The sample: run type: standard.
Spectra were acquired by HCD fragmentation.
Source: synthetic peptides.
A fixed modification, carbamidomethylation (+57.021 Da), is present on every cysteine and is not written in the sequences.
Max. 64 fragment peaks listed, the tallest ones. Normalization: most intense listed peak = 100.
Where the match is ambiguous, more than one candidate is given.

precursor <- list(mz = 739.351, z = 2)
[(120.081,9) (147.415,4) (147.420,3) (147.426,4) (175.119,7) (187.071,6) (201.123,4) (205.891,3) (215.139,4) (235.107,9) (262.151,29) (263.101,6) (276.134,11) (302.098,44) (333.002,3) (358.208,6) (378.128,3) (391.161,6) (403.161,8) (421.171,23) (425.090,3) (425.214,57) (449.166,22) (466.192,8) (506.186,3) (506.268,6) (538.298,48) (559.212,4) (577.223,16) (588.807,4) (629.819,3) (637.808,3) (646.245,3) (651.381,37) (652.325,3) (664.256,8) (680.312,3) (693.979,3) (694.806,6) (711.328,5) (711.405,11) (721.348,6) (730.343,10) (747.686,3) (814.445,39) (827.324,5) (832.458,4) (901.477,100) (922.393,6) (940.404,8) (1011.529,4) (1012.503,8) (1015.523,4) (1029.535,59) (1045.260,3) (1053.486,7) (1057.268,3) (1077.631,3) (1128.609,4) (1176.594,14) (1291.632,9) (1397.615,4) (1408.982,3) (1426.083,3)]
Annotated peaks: 175.12 = y_1 +R | 262.15 = y_2 +S | 425.21 = y_3 +Y | 538.30 = y_4 +L | 651.38 = y_5 +L | 814.45 = y_6 +Y | 901.48 = y_7 +S | 1029.54 = y_8 +Q | 1176.59 = y_9 +F | 588.81 = y_9^2 | 1291.63 = y_10 +D | 187.07 = b_2 +AD | 302.10 = b_3 +D | 449.17 = b_4 +F | 577.22 = b_5 +Q | 664.26 = b_6 +S | 827.32 = b_7 +Y | 940.40 = b_8 +L | 1053.49 = b_9 +L | 1011.53 = y_8-H2O | 1012.50 = y_8-NH3 | 506.27 = y_8-H2O^2 | 637.81 = y_10-NH3^2 | 559.21 = b_5-H2O | 646.25 = b_6-H2O | 922.39 = b_8-H2O | 421.17 = a_4 | 730.34 = p-H2O^2 | 235.11 = internal DF-CO | 263.10 = internal DF | 276.13 = internal FQ | 378.13 = internal DDF | 391.16 = internal DFQ | 506.19 = internal DDFQ | 120.08 = F immonium
Shortlist: {"ADDFQSYLLYSR": 0.99}
Monoisotopic mass: 1476.6885 Da
Bond coverage: 10 of 11